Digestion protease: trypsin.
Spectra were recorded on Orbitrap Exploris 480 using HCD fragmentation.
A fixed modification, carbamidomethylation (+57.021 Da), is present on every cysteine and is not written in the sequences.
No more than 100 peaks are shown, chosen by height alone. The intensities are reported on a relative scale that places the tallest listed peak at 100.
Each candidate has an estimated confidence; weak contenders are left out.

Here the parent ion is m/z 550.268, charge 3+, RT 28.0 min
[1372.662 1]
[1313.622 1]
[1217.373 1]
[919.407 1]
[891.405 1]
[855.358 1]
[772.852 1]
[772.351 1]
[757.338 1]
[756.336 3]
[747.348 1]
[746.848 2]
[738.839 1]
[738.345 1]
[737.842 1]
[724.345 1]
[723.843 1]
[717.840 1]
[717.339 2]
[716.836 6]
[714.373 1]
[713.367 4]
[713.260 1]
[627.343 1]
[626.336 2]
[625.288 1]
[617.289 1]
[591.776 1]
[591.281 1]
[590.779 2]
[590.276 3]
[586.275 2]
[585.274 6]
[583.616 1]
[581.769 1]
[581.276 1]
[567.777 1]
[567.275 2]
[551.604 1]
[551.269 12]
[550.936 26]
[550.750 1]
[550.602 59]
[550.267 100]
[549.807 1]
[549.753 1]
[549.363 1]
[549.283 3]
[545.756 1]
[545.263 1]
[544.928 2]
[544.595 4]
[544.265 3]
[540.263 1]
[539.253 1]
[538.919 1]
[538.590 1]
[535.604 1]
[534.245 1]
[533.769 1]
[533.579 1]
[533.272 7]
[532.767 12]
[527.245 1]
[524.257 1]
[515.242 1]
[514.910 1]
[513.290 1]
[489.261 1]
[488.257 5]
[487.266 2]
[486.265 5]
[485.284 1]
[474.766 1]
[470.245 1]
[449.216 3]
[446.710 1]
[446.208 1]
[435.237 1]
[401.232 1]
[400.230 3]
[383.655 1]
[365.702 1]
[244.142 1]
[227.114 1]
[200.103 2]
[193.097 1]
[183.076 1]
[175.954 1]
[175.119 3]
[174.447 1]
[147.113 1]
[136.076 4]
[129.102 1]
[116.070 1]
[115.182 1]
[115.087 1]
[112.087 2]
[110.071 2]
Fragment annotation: 175.12 -> y1 +R | 400.23 -> y3 +PQ | 365.70 -> y6^2+ +SSR | 532.77 -> y10^2+ | 590.28 -> y11^2+ +N[+0.9840] | 200.10 -> b2 +AQ | 470.25 -> b4 +NR | 585.27 -> b5 +N[+0.9840] | 756.34 -> b8 +GGG | 919.41 -> b9 +Y | 625.29 -> b12^2+ +SSR | 737.84 -> b14^2+ +PQ | 626.34 -> y5-NH3 | 713.37 -> y6-NH3 | 524.26 -> y10-NH3^2+ | 581.28 -> y11-H2O^2+ | 581.77 -> y11-NH3^2+ | 716.84 -> y13-NH3^2+ | 183.08 -> b2-NH3 | 227.11 -> b4-NH3^2+ | 891.41 -> a9 | 544.27 -> p-H2O^3+ | 544.60 -> p-NH3^3+ | 550.27 -> p^3+ | 244.14 -> int(SR) | 112.09 -> Imm-R-NH3 | 136.08 -> Imm-Y | 401.23 -> y3 M+1 | 533.27 -> y10^2+ M+1 | 533.77 -> y10^2+ M+2 | 544.93 -> p-NH3^3+ M+1 | 545.26 -> p-NH3^3+ M+2 | 550.60 -> p^3+ M+1 | 550.94 -> p^3+ M+2 | 551.27 -> p^3+ M+3 | 586.28 -> b5 M+1 | 590.78 -> y11^2+ M+1 | 591.28 -> y11^2+ M+2 | 627.34 -> y5-NH3 M+1 | 714.37 -> y6-NH3 M+1 | 717.34 -> y13-NH3^2+ M+1 | 717.84 -> y13-NH3^2+ M+2 | 738.35 -> b14^2+ M+1 | 757.34 -> b8 M+1
Shortlist: {"AQNRN[+0.9840]GGGYSSRPQR": "almost certain"}
Formula: C65H105N27O24
Monoisotopic mass: 1647.7826 Da